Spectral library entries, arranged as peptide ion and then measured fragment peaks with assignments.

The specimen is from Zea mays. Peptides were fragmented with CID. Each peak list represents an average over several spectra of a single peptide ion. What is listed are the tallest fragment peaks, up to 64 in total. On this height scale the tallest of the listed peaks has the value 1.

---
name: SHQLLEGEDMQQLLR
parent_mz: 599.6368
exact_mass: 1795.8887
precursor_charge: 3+
mz_values: [288.197, 312.148, 353.148, 401.283, 403.283, 431.133, 447.712, 466.236, 486.163, 512.308, 513.310, 523.257, 529.336, 551.331, 579.316, 581.298, 581.328, 592.310, 625.761, 640.370, 657.394, 659.392, 677.373, 699.305, 708.354, 716.378, 720.399, 763.405, 765.380, 771.404, 782.344, 788.434, 798.418, 827.424, 886.438, 894.418, 903.460, 991.443, 1009.445]
intensity_values: [0.22, 0.18, 0.34, 0.41, 0.11, 0.12, 0.11, 0.71, 0.17, 0.15, 0.17, 0.24, 0.87, 0.19, 0.58, 0.08, 0.09, 0.18, 0.12, 0.47, 1.00, 0.18, 0.11, 0.11, 0.85, 0.07, 0.23, 0.29, 0.40, 0.13, 0.08, 0.55, 0.09, 0.08, 0.20, 0.13, 0.46, 0.12, 0.81]
annotation: ["y2", null, "b3", "y3", null, "EGED internal", "b8 2+", "b4", null, "y4-NH3", null, null, "y4", null, "b5", null, null, null, "b11-H2O 2+", "y5-NH3", "y5", null, null, null, "b6", null, null, null, "b7", "y6-NH3", null, "y6", null, null, "y7-NH3", "b8", "y7", "b9-H2O", "b9"]
Estimated confidence: confident

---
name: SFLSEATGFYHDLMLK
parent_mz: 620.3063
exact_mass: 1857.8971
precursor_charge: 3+
mz_values: [207.109, 235.103, 348.188, 416.152, 422.230, 431.242, 439.248, 474.284, 504.328, 510.286, 511.747, 515.713, 537.813, 545.297, 562.277, 577.989, 582.999, 583.657, 602.337, 612.797, 613.301, 614.292, 616.020, 637.264, 647.346, 648.319, 658.378, 663.274, 697.006, 703.839, 706.418, 709.398, 712.839, 747.344, 747.850, 751.356, 756.356, 756.391, 756.854, 758.369, 761.391, 766.910, 787.422, 789.451, 795.387, 812.896, 816.462, 825.453, 826.459, 830.949, 873.991, 874.984, 886.488, 919.474, 920.461, 960.541, 977.435, 999.563, 1000.576, 1123.555, 1224.589, 1227.601, 1295.649, 1308.711]
intensity_values: [0.62, 0.33, 0.52, 0.19, 0.26, 0.26, 0.22, 0.25, 0.22, 0.25, 0.17, 0.18, 0.19, 0.95, 0.17, 0.20, 0.31, 0.42, 0.17, 0.26, 0.43, 0.26, 0.18, 0.20, 0.22, 0.43, 0.59, 0.20, 0.23, 0.29, 0.17, 0.21, 0.58, 0.32, 0.41, 0.26, 0.83, 0.57, 0.95, 0.21, 0.18, 0.20, 1.00, 0.22, 0.21, 0.83, 0.18, 0.35, 0.46, 0.28, 0.39, 0.40, 0.53, 0.55, 0.40, 0.18, 0.19, 0.20, 0.26, 0.37, 0.25, 0.23, 0.20, 0.22]
annotation: ["a2", "b2", "b3", "YHD internal", null, null, null, null, "y4", null, null, null, null, null, "y9 2+", null, null, null, null, "y10 2+", null, "p-H2O 3+", null, null, null, "y11 2+", null, null, null, "y12-H2O 2+", null, null, "y12 2+", "y13-H2O 2+", "y13-NH3 2+", null, "y13 2+", "y6", "y13 2+ isotope", null, null, null, null, null, null, "y14 2+", null, null, null, null, null, null, null, "y7", null, null, null, null, null, "y9", "y10", null, "y11", null]
Estimated confidence: confident